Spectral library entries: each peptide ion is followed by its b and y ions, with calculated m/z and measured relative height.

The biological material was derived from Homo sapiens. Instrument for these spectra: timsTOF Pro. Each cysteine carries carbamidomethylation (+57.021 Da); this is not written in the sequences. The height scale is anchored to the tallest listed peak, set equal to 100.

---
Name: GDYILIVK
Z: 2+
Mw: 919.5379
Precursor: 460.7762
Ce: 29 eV
peaks:
- [359.265, 100.00, "y3"]
- [472.349, 71.68, "y4"]
- [585.433, 61.08, "y5"]
- [675.371, 42.48, "b6"]
- [748.497, 38.94, "y6"]

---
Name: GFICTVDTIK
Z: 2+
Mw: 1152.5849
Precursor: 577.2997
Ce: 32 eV
peaks:
- [260.197, 12.05, "y2"]
- [318.181, 1.81, "b3"]
- [361.245, 13.85, "y3"]
- [476.271, 21.98, "y4"]
- [478.212, 10.99, "b4"]
- [575.340, 32.37, "y5"]
- [676.388, 72.12, "y6"]
- [793.355, 29.22, "b7"]
- [836.418, 100.00, "y7"]
- [949.502, 41.58, "y8"]
- [1096.571, 7.53, "y9"]

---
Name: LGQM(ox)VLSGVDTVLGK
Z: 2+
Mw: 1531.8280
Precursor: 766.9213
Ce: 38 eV
peaks:
- [317.218, 63.43, "y3"]
- [446.207, 100.00, "b4"]
- [632.361, 58.06, "y6"]
- [658.359, 76.37, "b6"]
- [745.391, 50.54, "b7"]
- [875.483, 59.13, "y9"]
- [988.567, 70.95, "y10"]
- [1087.636, 88.18, "y11"]
- [1234.671, 49.46, "y12"]

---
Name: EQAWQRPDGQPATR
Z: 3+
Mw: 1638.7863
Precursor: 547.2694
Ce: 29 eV
peaks:
- [258.108, 25.54, "b2"]
- [329.146, 42.85, "b3"]
- [347.204, 17.63, "y3"]
- [421.212, 39.21, "y8^2"]
- [444.257, 37.08, "y4"]
- [499.262, 85.11, "y9^2"]
- [563.292, 72.66, "y10^2"]
- [629.337, 27.95, "y6"]
- [643.283, 28.56, "b5"]
- [656.331, 74.17, "y11^2"]
- [691.850, 100.00, "y12^2"]
- [744.363, 31.01, "y7"]
- [755.879, 21.89, "y13^2"]
- [841.416, 26.44, "y8"]

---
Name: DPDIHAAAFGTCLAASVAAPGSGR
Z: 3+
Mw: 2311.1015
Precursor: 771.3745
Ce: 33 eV
peaks:
- [473.247, 93.99, "y5"]
- [544.284, 38.43, "y6"]
- [578.257, 43.53, "b5"]
- [608.809, 47.22, "y13^2"]
- [615.321, 79.64, "y7"]
- [628.772, 47.68, "b12^2"]
- [659.333, 28.25, "y14^2"]
- [685.314, 40.75, "b13^2"]
- [714.389, 60.64, "y8"]
- [720.331, 31.93, "b7"]
- [720.832, 100.00, "b14^2"]
- [756.351, 40.28, "b15^2"]
- [799.867, 41.67, "b16^2"]
- [801.421, 46.75, "y9"]
- [872.458, 63.87, "y10"]
- [936.463, 38.89, "y20^2"]
- [943.496, 44.43, "y11"]
- [1040.991, 8.80, "b22^2"]
- [1056.580, 40.28, "y12"]
- [1096.506, 22.68, "b11"]
- [1256.536, 9.72, "b12"]

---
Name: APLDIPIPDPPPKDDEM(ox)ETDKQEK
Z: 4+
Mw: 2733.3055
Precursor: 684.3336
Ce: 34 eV
peaks:
- [397.208, 43.95, "b4"]
- [510.292, 69.43, "b5"]
- [577.256, 100.00, "y9^2"]
- [607.345, 59.23, "b6"]
- [647.336, 48.41, "y5"]
- [720.429, 34.40, "b7"]
- [748.384, 61.13, "y6"]
- [804.857, 35.67, "y13^2"]
- [853.383, 66.89, "y14^2"]
- [901.909, 12.74, "y15^2"]
- [932.509, 48.41, "b9"]
- [1007.949, 47.78, "y17^2"]
- [1113.018, 93.65, "y19^2"]
- [1169.560, 29.30, "y20^2"]

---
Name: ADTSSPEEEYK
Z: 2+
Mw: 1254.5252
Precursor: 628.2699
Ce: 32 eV
peaks:
- [794.357, 75.49, "y6"]
- [881.389, 100.00, "y7"]
- [946.364, 50.98, "b9"]
- [968.421, 61.77, "y8"]
- [1184.495, 73.54, "y10"]

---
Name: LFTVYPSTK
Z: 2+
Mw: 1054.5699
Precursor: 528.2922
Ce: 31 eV
peaks:
- [248.160, 27.51, "y2"]
- [261.160, 37.92, "b2"]
- [335.193, 24.83, "y3"]
- [362.207, 36.23, "b3"]
- [432.245, 33.89, "y4"]
- [595.309, 100.00, "y5"]
- [624.339, 25.51, "b5"]
- [694.377, 18.79, "y6"]
- [795.425, 31.20, "y7"]
- [942.493, 15.44, "y8"]

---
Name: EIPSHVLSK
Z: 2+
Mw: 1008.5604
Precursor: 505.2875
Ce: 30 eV
peaks:
- [234.145, 11.60, "y2"]
- [243.134, 18.02, "b2"]
- [347.229, 18.32, "y3"]
- [446.297, 10.99, "y4"]
- [583.356, 9.31, "y5"]
- [663.346, 17.10, "b6"]
- [670.388, 20.46, "y6"]
- [767.441, 100.00, "y7"]
- [863.462, 9.01, "b8"]

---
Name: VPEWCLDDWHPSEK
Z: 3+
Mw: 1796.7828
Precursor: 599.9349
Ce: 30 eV
peaks:
- [392.193, 100.00, "y6^2"]
- [449.706, 87.06, "y7^2"]
- [460.240, 16.55, "y4"]
- [512.250, 69.04, "b4"]
- [643.777, 41.72, "y10^2"]
- [672.281, 30.93, "b5"]
- [736.817, 59.72, "y11^2"]
- [761.825, 48.19, "b12^2"]
- [783.378, 71.24, "y6"]
- [849.865, 66.89, "y13^2"]
- [898.405, 63.33, "y7"]
- [1013.432, 43.16, "y8"]
- [1015.419, 25.90, "b8"]
- [1126.516, 53.22, "y9"]
- [1201.498, 52.54, "b9"]